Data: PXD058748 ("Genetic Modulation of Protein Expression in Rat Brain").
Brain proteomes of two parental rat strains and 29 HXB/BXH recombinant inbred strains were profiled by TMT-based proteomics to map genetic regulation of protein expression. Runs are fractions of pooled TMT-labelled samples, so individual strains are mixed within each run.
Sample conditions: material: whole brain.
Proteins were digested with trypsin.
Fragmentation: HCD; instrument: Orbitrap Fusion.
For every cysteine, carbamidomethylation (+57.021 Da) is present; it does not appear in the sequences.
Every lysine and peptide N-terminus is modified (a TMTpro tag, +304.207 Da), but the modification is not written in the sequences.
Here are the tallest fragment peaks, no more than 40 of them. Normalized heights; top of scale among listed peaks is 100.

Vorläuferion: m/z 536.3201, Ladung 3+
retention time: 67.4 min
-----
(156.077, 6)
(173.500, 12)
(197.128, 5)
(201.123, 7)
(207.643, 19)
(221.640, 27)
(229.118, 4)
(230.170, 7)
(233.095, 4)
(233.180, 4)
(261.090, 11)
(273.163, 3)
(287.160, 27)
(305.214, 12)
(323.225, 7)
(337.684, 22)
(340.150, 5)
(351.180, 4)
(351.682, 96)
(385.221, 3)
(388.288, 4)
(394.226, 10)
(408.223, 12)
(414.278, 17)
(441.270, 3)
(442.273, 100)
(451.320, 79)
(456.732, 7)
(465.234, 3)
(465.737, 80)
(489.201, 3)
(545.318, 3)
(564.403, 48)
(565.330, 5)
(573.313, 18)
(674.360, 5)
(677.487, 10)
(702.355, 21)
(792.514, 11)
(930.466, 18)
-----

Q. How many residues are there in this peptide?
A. 8 residues long.

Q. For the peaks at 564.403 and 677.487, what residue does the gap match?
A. A difference of 113.084 is observed; it matches leucine or isoleucine (L/I), residue mass 113.084.

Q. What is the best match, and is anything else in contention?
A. HMEIDIIK, 99%

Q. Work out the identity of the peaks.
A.
201.12 internal ID-CO
221.64 b1 2+
229.12 internal ID
233.10 internal ME-CO
261.09 internal ME
287.16 b2 2+
305.21 cleaved tag
351.68 b3 2+
408.22 b4 2+
414.28 a1
442.27 b1
451.32 y1
456.73 b5-H2O 2+
465.74 b5 2+
489.20 internal MEID
545.32 a2
564.40 y2
573.31 b2
674.36 a3
677.49 y3
702.36 b3
792.51 y4
930.47 b5

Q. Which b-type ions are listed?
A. b1, b2, b3, b4 and b5.

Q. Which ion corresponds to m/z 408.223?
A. The peak at m/z 408.223 comes from b4 2+, that is, the first 4 residues (HMEI), charge 2+.

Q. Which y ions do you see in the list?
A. y1, y2, y3 and y4.

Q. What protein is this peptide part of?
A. Similar to Vacuolar protein sorting 26 homolog (VPS26 protein homolog), isoform CRA_a (Vps26b, M0R4K2), residues 204 to 211 (other genes whose proteins hold it: 1).